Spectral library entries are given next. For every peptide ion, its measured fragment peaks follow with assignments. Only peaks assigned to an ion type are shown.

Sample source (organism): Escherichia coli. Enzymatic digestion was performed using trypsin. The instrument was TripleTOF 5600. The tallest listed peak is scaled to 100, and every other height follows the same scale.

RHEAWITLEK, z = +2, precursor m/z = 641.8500
129.10 ... 33 [y1-H2O]
277.15 ... 33 [b2-NH3]
490.28 ... 33 [y4]
680.32 ... 67 [b5]
793.42 ... 83 [b6]
860.49 ... 50 [y7]
876.46 ... 67 [b7-H2O]
894.46 ... 100 [b7]
1007.55 ... 71 [b8]
1136.57 ... 59 [b9]
How sure: very high

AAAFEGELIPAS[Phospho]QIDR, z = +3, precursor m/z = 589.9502
86.10 ... 17 [imm L/I]
120.08 ... 4 [imm F]
143.08 ... 4 [b2]
169.10 ... 4 [PA internal]
175.12 ... 9 [y1]
214.12 ... 7 [b3]
277.12 ... 7 [FE internal]
290.15 ... 8 [y2]
298.10 ... 4 [EGE-H2O internal]
316.11 ... 5 [EGE internal]
384.71 ... 24 [y7-H3PO4++]
403.23 ... 5 [y3]
433.69 ... 60 [y7++]
490.24 ... 4 [b5]
531.30 ... 9 [y4]
547.24 ... 5 [b6]
600.30 ... 11 [y5-H3PO4]
648.30 ... 6 [a7]
658.29 ... 5 [b7-H2O]
671.35 ... 19 [y6-H3PO4]
676.29 ... 7 [b7]
698.29 ... 5 [y5]
761.39 ... 5 [a8]
768.40 ... 100 [y7-H3PO4]
769.31 ... 3 [y6]
771.37 ... 7 [b8-H2O]
789.37 ... 23 [b8]
866.37 ... 29 [y7]
874.48 ... 4 [a9]
881.49 ... 5 [y8-H3PO4]
902.47 ... 8 [b9]
979.47 ... 1 [y8]
994.56 ... 3 [y9-H3PO4]
How sure: very high